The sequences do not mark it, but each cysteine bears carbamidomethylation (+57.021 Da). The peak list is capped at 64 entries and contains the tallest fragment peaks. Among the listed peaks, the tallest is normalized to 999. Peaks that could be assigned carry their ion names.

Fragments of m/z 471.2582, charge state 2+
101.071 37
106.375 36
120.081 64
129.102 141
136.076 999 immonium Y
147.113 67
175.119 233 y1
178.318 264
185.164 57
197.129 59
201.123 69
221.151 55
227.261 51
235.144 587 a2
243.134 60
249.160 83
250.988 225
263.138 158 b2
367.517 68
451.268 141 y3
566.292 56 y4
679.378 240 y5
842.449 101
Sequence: YVLDYLR
Assignment confidence: leaning, 65%
Runners-up: VYLDYIR, doubtful, 10%; none of these, doubtful, 25%
More than one sequence is compatible with the scan.
Precursor neutral mass: 940.502 Da

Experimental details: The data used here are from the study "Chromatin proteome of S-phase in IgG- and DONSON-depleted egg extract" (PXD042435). Sample species: Xenopus laevis. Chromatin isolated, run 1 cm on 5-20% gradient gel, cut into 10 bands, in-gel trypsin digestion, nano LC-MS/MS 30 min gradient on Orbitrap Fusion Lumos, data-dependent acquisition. The sample: material: egg extract replicating chromatin; fraction: band 06. The protein sample was treated with trypsin for digestion. Tandem mass spectra were obtained on Orbitrap Fusion Lumos.